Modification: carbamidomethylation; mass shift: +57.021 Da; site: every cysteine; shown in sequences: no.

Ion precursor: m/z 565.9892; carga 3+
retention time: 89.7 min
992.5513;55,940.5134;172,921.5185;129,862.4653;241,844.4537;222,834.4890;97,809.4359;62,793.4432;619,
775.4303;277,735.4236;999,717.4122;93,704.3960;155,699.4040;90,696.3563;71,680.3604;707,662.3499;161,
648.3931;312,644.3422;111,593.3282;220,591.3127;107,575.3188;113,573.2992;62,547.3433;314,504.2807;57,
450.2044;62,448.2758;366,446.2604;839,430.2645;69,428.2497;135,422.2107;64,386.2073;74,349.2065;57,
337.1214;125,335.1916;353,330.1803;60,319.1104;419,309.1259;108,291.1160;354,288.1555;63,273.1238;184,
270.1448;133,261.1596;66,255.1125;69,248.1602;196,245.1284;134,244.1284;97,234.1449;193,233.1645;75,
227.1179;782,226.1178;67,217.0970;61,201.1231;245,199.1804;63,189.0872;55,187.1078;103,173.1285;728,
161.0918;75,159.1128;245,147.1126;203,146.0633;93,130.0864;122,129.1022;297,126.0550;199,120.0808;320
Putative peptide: SLDKFLASVSTVLTSK
Assignment confidence: 99%
PTMs: none; Calculated mass: 1694.9455 Da; Mass error: +0.2 ppm; Intensity explained: 51%; Cleavages seen: 12 of 15
Peak identities:
- y7, 735.4236
- a2, 173.1285
- y4, 448.2758
- y3, 335.1916
- immonium F, 120.0808
- y5, 547.3433
- y6, 648.3931
- y1-H2O, 129.1022
- b7, 775.4303
- b2, 201.1231
- int. SV-CO, 159.1128
- b8, 862.4653
- b8-H2O, 844.4537
- y1, 147.1126
- y2, 234.1449
- b6, 704.3960
- y9, 921.5185
- y1-NH3, 130.0864
- b5, 591.3127
- int. SV, 187.1078
- int. DK, 244.1284
- y8, 834.4890
- y7-H2O, 717.4122
- int. ST-CO, 161.0918
- int. FL-CO, 233.1645
- y4-H2O, 430.2645
- int. FL, 261.1596
- a3, 288.1555
- b5-H2O, 573.2992
- int. LDKF, 504.2807
- y10, 992.5513
- int. ST, 189.0872

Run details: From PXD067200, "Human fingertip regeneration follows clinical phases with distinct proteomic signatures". Organism(s): Homo sapiens. Experimental condition: material: wound fluid; clinical group: fingertip amputation wound; treatment: silicone finger cap. Proteins were digested with trypsin. Spectra from Q Exactive HF.